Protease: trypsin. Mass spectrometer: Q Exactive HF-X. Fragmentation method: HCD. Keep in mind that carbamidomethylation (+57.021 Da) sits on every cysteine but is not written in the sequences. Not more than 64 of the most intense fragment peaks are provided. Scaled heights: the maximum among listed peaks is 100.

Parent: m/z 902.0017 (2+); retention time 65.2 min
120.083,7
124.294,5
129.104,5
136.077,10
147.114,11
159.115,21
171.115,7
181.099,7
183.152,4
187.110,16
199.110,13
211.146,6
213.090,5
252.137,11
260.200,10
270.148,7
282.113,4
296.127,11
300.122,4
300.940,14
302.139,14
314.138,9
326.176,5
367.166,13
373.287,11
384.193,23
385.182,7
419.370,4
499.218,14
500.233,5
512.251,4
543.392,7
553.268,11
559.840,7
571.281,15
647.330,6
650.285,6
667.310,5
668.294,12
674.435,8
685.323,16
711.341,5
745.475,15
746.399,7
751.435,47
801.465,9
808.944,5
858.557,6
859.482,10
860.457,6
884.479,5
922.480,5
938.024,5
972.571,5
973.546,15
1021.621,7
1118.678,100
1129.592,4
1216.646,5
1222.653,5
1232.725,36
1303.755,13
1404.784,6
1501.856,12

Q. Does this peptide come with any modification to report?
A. The answer is no.

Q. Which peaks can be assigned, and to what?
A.
  147.114 y1 +K
  260.200 y2 +L
  373.287 y3 +L
  543.392 y5 +AV
  674.435 y6 +M
  745.475 y7 +A
  858.557 y8 +L
  1021.621 y9 +Y
  1118.678 y10 +P
  559.840 y10(2+)
  1232.725 y11 +N
  1303.755 y12 +A
  1404.784 y13 +T
  1501.856 y14 +P
  751.435 y14(2+)
  808.944 y15(2+) +D
  187.110 b2 +SV
  302.139 b3 +D
  500.233 b5 +PT
  571.281 b6 +A
  685.323 b7 +N
  129.104 y1-H2O
  553.268 b6-H2O
  667.310 b7-H2O
  668.294 b7-NH3
  159.115 a2
  171.115 int. AV
  181.099 int. PT-H2O
  199.110 int. PT
  213.090 int. DP
  252.137 int. PTA-H2O
  270.148 int. PTA
  296.127 int. DPT-H2O
  314.138 int. DPT
  384.193 int. PTAN
  647.330 int. PYLAMA
  136.077 imm(Y)

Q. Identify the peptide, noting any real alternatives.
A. SVDPTANPYLAMAVLLK (99%)